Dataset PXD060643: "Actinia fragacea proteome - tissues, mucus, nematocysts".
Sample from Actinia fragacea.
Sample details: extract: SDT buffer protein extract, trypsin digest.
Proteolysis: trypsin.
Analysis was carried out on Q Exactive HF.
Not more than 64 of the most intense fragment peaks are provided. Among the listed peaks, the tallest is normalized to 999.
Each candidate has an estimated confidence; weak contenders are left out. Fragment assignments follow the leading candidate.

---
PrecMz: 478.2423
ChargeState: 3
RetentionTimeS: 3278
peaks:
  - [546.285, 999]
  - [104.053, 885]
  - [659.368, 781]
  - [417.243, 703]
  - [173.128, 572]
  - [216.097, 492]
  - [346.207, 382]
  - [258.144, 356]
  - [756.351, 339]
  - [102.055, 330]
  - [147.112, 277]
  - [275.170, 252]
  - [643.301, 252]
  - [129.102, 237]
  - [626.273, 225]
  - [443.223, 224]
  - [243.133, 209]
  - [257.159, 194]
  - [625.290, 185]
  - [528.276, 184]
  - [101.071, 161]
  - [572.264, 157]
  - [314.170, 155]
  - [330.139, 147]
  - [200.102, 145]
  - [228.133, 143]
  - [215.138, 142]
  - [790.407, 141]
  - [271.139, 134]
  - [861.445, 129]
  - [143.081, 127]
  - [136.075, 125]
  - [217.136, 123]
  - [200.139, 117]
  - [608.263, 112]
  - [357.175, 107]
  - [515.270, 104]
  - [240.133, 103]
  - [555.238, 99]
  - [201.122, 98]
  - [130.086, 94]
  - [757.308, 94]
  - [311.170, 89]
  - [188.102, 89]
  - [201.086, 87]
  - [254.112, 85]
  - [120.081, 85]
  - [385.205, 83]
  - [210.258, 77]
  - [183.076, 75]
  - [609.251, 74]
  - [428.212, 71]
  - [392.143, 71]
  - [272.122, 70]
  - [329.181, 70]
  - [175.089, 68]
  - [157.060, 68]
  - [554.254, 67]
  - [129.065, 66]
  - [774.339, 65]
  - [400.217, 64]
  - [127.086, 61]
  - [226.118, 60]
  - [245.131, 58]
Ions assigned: y1 147.112, y2 275.170, y3 346.207, y4 417.243, y5 546.285, y6 659.368, y7 790.407, y8 861.445, b2 216.097, b3 330.139, b4 443.223, b5 572.264, b6 643.301, b7 774.339, y1-H2O 129.102, y1-NH3 130.086, y2-H2O 257.159, y2-NH3 258.144, y3-NH3 329.181, y4-NH3 400.217, y5-H2O 528.276, b5-H2O 554.254, b5-NH3 555.238, b6-H2O 625.290, b6-NH3 626.273, b7-NH3 757.308, a2 188.102, int. AA 143.081, int. EA-H2O 183.076, int. AQ 200.102, int. NL-CO 200.139, int. EA 201.086, int. LE-CO 215.138, int. ML-CO 217.136, int. NL 228.133, int. LE 243.133, int. ML 245.131, int. EAA-H2O 254.112, int. AAQ 271.139, int. EAA 272.122, int. LEA 314.170, int. NLE 357.175, int. LEAA 385.205, int. NLEA 428.212, imm(Q) 101.071, imm(E) 102.055, imm(M) 104.053
Peptide: NTNLEAMLEAAQK
How sure: very high
Modifications: none
Chemical formula: C59H101N17O22S
Monoisotopic mass: 1431.7028 Da
Precursor mass error: +1.6 ppm
Share of listed intensity explained: 83%
Cleavages seen: 11 of 12
Protein match: Major antigen-like (LOC116302485, A0A6P8ILG1)
Residues: 516-528
Precursor neutral mass: 1431.705 Da